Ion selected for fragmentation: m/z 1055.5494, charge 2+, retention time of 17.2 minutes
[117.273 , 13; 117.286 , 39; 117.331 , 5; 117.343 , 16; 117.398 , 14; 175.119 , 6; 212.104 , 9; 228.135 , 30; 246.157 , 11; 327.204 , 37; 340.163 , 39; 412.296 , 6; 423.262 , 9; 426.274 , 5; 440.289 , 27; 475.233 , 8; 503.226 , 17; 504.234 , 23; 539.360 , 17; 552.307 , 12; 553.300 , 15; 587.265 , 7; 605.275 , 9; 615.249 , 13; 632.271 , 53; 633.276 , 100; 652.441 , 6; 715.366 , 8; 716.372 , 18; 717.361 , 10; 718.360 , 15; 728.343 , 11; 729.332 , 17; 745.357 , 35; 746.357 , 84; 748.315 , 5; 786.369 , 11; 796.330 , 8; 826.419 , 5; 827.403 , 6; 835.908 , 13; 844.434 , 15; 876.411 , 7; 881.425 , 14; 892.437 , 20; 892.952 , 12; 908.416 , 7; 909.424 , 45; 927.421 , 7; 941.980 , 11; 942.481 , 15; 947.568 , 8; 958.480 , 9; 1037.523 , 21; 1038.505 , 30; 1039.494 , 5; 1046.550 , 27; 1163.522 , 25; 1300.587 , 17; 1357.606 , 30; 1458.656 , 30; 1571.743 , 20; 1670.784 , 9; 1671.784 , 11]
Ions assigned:
y1 +R 175.12
y2 +A 246.16
y5 +EEE 633.28
y6 +D 748.32
y7 +K 876.41
y10 +GTE 1163.52
y11 +H 1300.59
y12 +G 1357.61
y13 +T 1458.66
y14 +L 1571.74
y14²⁺ 786.37
y15 +V 1670.78
y15²⁺ 835.91
y16²⁺ +I 892.44
y17²⁺ +V 941.98
b2 +VQ 228.14
b3 +V 327.20
b4 +I 440.29
b5 +V 539.36
b6 +L 652.44
b9 +TGH 947.57
y15-NH3²⁺ 827.40
b4-NH3 423.26
a4 412.30
prec-H2O²⁺ 1046.55
y17²⁺ isotope 942.48
y15 isotope 1671.78
Matches:
- VQVIVLTGHGTEKDEEEAR, confident, 99%
PTMs: none; Formula: C89H148N26O33; Theoretical neutral mass: 2109.0702 Da; Protein's organism: Nitratidesulfovibrio vulgaris; Neutral mass: 2109.084 Da; Stretches of unproven order: V1-Q2, G10-E12

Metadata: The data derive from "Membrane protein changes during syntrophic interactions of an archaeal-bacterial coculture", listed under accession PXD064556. The study's record names Nitratidesulfovibrio vulgaris str. Hildenborough and Methanococcus maripaludis S2. Conditions of this sample: material: whole cells; medium: CCMA medium, anaerobic, 37 °C; time: stationary phase. Digestion protease: trypsin. Fragmentation by HCD; spectra measured on Orbitrap Exploris 480.